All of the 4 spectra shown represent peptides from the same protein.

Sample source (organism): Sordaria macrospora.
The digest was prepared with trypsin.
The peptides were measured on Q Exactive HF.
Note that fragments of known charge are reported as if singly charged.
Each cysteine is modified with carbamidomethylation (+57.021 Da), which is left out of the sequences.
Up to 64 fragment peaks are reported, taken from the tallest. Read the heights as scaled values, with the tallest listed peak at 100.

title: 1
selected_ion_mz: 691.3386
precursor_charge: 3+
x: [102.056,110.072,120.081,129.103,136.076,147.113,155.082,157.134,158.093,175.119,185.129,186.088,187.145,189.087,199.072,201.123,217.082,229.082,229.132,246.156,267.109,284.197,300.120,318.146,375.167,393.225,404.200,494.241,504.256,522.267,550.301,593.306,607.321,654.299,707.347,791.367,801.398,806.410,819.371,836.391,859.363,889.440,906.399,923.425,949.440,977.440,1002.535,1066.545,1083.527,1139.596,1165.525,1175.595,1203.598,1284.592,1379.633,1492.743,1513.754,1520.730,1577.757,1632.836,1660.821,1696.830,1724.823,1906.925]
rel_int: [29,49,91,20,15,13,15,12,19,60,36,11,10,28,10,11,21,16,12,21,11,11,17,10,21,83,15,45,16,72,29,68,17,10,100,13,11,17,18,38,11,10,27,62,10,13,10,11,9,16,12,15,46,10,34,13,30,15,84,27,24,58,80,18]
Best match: IAVEHGAQM[+15.9949]IHPGYGFLSE
Confidence in the match: 99%
Labelled peaks:
185.129	b2
284.197	b3
550.301	b5
607.321	b6
806.410	b8
1066.545	b10
1203.598	b11
1520.730	b14
1577.757	b15
1724.823	b16
217.082	y2-H2O
1002.535	b10-CH4SO
1139.596	b11-CH4SO
1513.754	b15-CH4SO
1660.821	b16-CH4SO
1906.925	b18-H2O
157.134	a2
1175.595	a11
1492.743	a14
1696.830	a16
318.146	internal PGY
375.167	internal PGYG
102.056	imm(E)
110.072	imm(H)
120.081	imm(F)
136.076	imm(Y)

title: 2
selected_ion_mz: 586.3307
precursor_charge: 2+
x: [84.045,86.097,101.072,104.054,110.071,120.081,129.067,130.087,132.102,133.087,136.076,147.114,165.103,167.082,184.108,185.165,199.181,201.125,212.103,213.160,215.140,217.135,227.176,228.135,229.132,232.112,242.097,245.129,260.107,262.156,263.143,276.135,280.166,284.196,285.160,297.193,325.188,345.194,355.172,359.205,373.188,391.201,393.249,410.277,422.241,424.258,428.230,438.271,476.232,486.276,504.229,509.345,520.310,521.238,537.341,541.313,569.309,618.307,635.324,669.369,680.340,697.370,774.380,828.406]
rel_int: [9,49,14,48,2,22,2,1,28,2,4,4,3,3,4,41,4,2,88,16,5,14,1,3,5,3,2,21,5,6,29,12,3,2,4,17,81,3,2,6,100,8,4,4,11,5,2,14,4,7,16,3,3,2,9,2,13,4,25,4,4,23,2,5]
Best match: LVPNIPFQML
Confidence in the match: 99%
Labelled peaks:
132.102	y1
263.143	y2
391.201	y3
635.324	y5
213.160	b2
424.258	b4
537.341	b5
520.310	b5-NH3
185.165	a2
509.345	a5
325.188	internal PNI
373.188	internal PFQ
422.241	internal PNIP
486.276	internal IPFQ
504.229	internal PFQM
569.309	internal PNIPF
697.370	internal PNIPFQ
84.045	imm(Q-NH3)
86.097	imm(L/I)
101.072	imm(Q)
104.054	imm(M)
120.081	imm(F)

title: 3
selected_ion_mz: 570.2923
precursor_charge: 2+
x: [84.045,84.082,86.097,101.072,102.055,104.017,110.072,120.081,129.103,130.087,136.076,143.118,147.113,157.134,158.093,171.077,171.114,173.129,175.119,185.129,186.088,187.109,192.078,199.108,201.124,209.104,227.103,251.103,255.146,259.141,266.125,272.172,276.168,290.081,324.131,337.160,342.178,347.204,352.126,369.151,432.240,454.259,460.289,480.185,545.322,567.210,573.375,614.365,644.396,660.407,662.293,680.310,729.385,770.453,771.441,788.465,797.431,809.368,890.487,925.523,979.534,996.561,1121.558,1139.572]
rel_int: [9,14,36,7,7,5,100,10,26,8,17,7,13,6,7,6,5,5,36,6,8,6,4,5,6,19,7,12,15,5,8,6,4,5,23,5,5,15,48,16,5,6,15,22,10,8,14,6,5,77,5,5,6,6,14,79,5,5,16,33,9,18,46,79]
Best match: [+27.9949]-DAHQSLLATR
Confidence in the match: 90%
Labelled peaks:
175.119	y1
276.168	y2
347.204	y3
460.289	y4
573.375	y5
660.407	y6
788.465	y7
925.523	y8
996.561	y9
352.126	b3
480.185	b4
158.093	y1-NH3
259.141	y2-NH3
770.453	y7-H2O
771.441	y7-NH3
454.259	y8-H2O^2+
979.534	y9-NH3
662.293	b6-H2O
324.131	a3
157.134	internal LA-CO
173.129	internal SL-CO
185.129	internal LA
201.124	internal SL
209.104	internal AH
266.125	internal HQ
84.045	imm(Q-NH3)
86.097	imm(L/I)
101.072	imm(Q)
110.072	imm(H)

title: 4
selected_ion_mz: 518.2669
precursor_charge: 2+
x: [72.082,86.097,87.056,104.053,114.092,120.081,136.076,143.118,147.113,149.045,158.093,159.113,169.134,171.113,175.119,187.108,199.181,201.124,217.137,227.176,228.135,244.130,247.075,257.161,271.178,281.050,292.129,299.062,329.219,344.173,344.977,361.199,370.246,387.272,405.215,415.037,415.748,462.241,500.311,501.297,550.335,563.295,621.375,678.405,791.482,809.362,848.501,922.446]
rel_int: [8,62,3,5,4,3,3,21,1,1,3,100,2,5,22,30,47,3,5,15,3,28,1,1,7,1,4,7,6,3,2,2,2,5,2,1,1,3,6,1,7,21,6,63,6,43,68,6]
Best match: LLMDTTWR
Confidence in the match: 99%
Labelled peaks:
175.119	y1
361.199	y2
563.295	y4
809.362	y6
922.446	y7
227.176	b2
158.093	y1-NH3
344.173	y2-NH3
199.181	a2
86.097	imm(L/I)
104.053	imm(M)

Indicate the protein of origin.
Pyruvate carboxylase (SMACR_05967, A0A8S8ZUM7).

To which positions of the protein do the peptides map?
IAVEHGAQMIHPGYGFLSE (92-110), LLMDTTWR (537-544), DAHQSLLATR (545-554), LVPNIPFQML (606-615).

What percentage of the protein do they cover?
They cover 4% of the protein, 47 of its 1153 residues.